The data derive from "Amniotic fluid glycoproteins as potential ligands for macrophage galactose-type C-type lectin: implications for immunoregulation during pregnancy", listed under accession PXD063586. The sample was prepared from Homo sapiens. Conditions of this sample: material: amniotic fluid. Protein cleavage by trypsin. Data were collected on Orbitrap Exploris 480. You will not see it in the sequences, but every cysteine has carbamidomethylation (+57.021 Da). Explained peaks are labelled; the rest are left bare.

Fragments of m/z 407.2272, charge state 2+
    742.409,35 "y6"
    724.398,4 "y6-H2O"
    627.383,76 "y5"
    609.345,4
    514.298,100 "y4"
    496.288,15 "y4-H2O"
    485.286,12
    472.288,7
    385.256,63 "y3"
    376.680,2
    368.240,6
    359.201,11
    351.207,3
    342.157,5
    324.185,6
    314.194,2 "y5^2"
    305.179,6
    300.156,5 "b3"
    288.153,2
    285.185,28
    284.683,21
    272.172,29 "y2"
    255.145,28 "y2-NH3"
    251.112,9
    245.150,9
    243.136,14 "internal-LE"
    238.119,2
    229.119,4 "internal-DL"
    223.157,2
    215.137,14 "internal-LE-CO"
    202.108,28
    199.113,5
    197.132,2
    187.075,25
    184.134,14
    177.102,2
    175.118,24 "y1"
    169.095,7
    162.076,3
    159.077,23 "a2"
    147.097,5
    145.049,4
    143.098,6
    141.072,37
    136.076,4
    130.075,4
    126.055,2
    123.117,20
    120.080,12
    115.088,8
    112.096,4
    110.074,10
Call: ADLELPR
ID confidence: 99%
Next best: none close
Modified residues: none
Formula: C35H60N10O12
Error: +0.8 ppm
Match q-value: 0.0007
Species: Homo sapiens
Measured neutral mass: 812.440 Da